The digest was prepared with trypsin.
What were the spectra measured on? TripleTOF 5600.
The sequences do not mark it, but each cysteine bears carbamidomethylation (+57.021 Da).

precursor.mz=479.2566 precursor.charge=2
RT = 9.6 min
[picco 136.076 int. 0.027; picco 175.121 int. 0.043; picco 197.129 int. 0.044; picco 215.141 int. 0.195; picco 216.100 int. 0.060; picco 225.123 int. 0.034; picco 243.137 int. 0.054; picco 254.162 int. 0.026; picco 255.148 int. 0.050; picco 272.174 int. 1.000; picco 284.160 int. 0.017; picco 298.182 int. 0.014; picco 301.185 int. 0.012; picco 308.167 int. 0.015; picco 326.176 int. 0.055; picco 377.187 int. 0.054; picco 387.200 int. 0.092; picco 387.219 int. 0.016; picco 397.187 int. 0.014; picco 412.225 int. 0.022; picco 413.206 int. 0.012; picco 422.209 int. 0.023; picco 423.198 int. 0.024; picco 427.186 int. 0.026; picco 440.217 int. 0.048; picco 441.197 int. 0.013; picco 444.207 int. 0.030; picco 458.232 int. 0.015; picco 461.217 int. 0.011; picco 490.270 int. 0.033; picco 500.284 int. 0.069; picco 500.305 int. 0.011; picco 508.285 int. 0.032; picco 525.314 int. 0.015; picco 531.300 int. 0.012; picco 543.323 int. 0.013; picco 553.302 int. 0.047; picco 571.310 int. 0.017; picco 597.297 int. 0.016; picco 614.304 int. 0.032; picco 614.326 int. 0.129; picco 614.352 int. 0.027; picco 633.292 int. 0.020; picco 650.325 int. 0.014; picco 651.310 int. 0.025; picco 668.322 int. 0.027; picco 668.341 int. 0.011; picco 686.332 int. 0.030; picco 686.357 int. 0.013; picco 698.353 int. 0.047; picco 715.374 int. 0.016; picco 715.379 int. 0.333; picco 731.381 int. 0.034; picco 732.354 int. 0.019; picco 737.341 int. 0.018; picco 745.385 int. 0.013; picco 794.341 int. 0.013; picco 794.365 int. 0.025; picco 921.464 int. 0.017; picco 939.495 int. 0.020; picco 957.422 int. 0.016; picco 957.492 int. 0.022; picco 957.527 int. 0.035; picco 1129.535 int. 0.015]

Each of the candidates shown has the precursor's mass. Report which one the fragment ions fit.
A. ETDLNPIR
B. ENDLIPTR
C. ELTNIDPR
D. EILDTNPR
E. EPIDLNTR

C, peptide ELTNIDPR.

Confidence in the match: near certain
Peaks accounted for: 175.121 -> y1+; 272.174 -> y2+; 387.200 -> y3+; 500.284 -> y4+; 614.326 -> y5+; 715.374 -> y6+; 243.137 -> b2+; 458.232 -> b4+; 571.310 -> b5+; 686.332 -> b6+; 254.162 -> y2-H2O+; 255.148 -> y2-NH3+; 597.297 -> y5-NH3+; 698.353 -> y6-NH3+; 225.123 -> b2-H2O+; 326.176 -> b3-H2O+; 440.217 -> b4-H2O+; 441.197 -> b4-NH3+; 553.302 -> b5-H2O+; 668.322 -> b6-H2O+; 215.141 -> a2+; 216.100 -> TN internal; 444.207 -> TNID internal